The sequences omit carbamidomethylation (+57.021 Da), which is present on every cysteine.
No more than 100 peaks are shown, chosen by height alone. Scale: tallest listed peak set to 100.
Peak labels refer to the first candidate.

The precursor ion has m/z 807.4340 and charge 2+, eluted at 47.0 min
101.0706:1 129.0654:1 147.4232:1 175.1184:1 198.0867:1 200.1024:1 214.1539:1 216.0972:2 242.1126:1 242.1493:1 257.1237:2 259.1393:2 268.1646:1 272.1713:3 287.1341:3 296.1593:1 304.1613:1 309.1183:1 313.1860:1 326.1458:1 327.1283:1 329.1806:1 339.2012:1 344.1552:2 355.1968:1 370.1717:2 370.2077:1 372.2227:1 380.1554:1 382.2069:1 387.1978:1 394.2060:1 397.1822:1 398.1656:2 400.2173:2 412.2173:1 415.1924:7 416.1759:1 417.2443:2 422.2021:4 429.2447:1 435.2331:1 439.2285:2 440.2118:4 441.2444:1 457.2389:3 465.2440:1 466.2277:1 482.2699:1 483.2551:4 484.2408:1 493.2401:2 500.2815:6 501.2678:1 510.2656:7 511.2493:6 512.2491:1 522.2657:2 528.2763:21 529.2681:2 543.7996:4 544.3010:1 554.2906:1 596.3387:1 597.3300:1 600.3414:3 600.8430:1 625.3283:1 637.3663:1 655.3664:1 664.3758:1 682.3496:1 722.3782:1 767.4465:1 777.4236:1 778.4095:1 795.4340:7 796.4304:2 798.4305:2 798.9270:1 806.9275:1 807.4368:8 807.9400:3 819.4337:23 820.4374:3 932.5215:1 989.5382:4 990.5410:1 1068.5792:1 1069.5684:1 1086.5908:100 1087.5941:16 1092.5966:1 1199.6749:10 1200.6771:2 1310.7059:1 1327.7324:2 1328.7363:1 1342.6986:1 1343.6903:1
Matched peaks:
175.12  y1 +R
272.17  y2 +P
435.23  y3 +Y
522.27  y4 +S
722.38  y6 +SL
819.43  y7 +P
932.52  y8 +L
989.54  y9 +G
1086.59  y10 +P
543.80  y10(2+)
1199.67  y11 +L
600.34  y11(2+)
1327.73  y12 +Q
664.38  y12(2+)
216.10  b3 +ASG
287.13  b4 +A
415.19  b5 +Q
528.28  b6 +L
625.33  b7 +P
682.35  b8 +G
795.43  b9 +L
1092.60  b12 +PSL
1342.70  b14 +SY
1068.58  y10-H2O
1069.57  y10-NH3
1310.71  y12-NH3
655.37  y12-H2O(2+)
198.09  b3-H2O
397.18  b5-H2O
398.17  b5-NH3
510.27  b6-H2O
511.25  b6-NH3
777.42  b9-H2O
778.41  b9-NH3
259.14  a4
387.20  a5
500.28  a6
597.33  a7
798.43  prec-H2O(2+)
807.44  prec(2+)
129.07  internal-GA
200.10  internal-AQ
214.15  internal-QL-CO
242.15  internal-QL
257.12  internal-GAQ
268.16  internal-LPG
313.19  internal-AQL
339.20  internal-QLP
344.16  internal-SGAQ
355.20  internal-GLPS
370.21  internal-GAQL
101.07  imm(Q)
512.25  b6-NH3+i
544.30  y10(2+)+i
600.84  y11(2+)+i
796.43  b9+i
798.93  prec-H2O(2+)+i
807.94  prec(2+)+i
820.44  y7+i
990.54  y9+i
1087.59  y10+i
1200.68  y11+i
1328.74  y12+i
1343.69  b14+i
Best match: ASGAQLPGLPSLSYPR
Probability correct: 99%
Other possibilities: none in contention
Calculated mass: 1612.8573 Da
Observed mass: 1612.853 Da
Stretches of unproven order: A1-G3, S11-L12

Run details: Conditions of this sample: run type: standard. The peptide ions were fragmented by HCD. These are synthetic peptides, not a digest.